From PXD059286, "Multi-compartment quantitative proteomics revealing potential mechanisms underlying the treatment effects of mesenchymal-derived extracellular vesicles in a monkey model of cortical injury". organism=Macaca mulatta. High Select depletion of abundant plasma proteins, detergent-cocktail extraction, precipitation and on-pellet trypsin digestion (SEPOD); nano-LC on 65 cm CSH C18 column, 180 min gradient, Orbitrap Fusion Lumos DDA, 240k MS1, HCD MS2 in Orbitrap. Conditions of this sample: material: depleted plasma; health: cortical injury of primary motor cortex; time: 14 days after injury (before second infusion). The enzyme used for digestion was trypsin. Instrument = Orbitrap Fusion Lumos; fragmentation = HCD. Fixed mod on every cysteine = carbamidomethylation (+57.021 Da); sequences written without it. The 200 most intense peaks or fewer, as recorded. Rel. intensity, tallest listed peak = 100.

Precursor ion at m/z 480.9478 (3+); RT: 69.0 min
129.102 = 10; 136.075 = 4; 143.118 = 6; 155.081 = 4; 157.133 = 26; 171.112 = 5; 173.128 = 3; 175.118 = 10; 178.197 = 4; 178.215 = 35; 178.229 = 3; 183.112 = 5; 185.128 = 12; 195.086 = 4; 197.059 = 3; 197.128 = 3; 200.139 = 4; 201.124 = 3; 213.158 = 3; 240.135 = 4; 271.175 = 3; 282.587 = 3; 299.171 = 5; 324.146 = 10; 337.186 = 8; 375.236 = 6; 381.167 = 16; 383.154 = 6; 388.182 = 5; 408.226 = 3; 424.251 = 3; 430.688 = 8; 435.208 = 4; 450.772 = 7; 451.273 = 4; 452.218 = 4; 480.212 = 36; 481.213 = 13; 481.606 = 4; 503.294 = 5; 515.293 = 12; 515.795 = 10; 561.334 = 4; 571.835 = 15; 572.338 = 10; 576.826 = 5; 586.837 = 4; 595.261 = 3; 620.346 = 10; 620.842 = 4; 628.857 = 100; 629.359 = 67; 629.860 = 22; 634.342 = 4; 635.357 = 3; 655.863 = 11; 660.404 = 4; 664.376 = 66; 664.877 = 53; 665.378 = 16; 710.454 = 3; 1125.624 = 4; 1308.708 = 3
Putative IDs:
#1 LANLERQLQSLR (99%)
Modified residues: none | Calculated mass: 1439.8209 Da | Error: +0.5 ppm | Matched intensity: 66% | Bonds covered: 8 of 11 | Neutral mass: 1439.822 Da | Order taken from the database: R6-L8, S10-L11
What each peak is: a2 at 157.133 | SL-CO internal at 173.128 | y1 at 175.118 | SL-H2O internal at 183.112 | b2 at 185.128 | SL internal at 201.124 | a3 at 271.175 | b3 at 299.171 | y3 at 375.236 | y7^2 at 450.772 | y7^2 isotope at 451.273 | y4 at 503.294 | y8^2 at 515.293 | y8^2 isotope at 515.795 | y9^2 at 571.835 | y9^2 isotope at 572.338 | y10-NH3^2 at 620.346 | y10-NH3^2 isotope at 620.842 | y10^2 at 628.857 | y10^2 isotope at 629.359 | y10^2 2nd isotope at 629.860 | y11-NH3^2 at 655.863 | y11^2 at 664.376 | y11^2 isotope at 664.877 | y11^2 2nd isotope at 665.378